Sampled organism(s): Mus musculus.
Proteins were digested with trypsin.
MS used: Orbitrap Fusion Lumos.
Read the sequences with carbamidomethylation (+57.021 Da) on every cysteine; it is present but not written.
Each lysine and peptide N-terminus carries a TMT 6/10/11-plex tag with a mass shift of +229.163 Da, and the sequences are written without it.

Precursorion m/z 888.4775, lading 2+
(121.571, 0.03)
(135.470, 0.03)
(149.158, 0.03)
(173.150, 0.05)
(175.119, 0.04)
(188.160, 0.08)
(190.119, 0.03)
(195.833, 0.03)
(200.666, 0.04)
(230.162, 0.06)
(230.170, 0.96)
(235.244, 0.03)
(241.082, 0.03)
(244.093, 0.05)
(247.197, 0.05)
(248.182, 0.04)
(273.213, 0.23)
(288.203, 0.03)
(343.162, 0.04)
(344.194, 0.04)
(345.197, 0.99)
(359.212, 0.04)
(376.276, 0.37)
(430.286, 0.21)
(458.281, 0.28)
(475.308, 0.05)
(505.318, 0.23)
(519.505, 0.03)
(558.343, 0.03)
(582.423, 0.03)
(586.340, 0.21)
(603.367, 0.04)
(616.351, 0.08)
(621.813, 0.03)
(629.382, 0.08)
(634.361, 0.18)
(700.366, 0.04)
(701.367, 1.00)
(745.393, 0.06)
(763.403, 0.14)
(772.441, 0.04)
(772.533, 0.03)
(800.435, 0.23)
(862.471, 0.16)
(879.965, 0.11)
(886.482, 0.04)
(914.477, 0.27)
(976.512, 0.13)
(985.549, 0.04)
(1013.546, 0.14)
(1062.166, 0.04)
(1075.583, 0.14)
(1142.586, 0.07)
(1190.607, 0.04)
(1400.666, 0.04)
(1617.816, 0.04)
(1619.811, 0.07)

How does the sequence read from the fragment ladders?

The precursor is at m/z 888.4775, its charge is 2+, and its neutral mass is 1774.940 Da.

y series, reading in from the C-terminus, initial value water plus a proton (19.018):
y1 376.276: +357.258 = K(+229.16)
y2 505.318: +129.042 = E
y3 634.361: +129.043 = E
y4 763.403: +129.042 = E
y5 862.471: +99.068 = V
y6 976.512: +114.041 = N
y7 1075.583: +99.071 = V
y8 1190.607: +115.024 = D
Beyond the last y ion, up to the whole peptide (MH+): 585.34 = a stretch that the mass alone does not identify

Reading from the N-terminal end, the b series starts at a proton (1.007):
b1 345.197: +344.190 = D with the terminal +229.16
b2 458.281: +113.084 = L/I
b3 586.340: +128.059 = Q
b4 701.367: +115.027 = D
b5 800.435: +99.068 = V
b6 914.477: +114.042 = N
b7 1013.546: +99.069 = V
b8 1142.586: +129.040 = E
b10 1400.666: +258.080 = a mass that would fit E + E
MH+ less water exceeds the last b ion by 357.27, corresponding to K(+229.16)

With a calculated mass of 1774.935 Da, DIQDVNVEEEK is the matched peptide. Telling L from I takes more than these masses.

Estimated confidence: 99%
Matched peaks:
y1: 376.276
y2: 505.318
y3: 634.361
y4: 763.403
y5: 862.471
y6: 976.512
y7: 1075.583
y8: 1190.607
b1: 345.197
b2: 458.281
b3: 586.340
b4: 701.367
b5: 800.435
b6: 914.477
b7: 1013.546
b8: 1142.586
b10: 1400.666
y3-H2O: 616.351
y4-H2O: 745.393
a2: 430.286
a3: 558.343
a5: 772.441
a6: 886.482
a7: 985.549
precursor-NH3++: 879.965
int. QD: 244.093
int. QDV: 343.162
whole tag: 230.170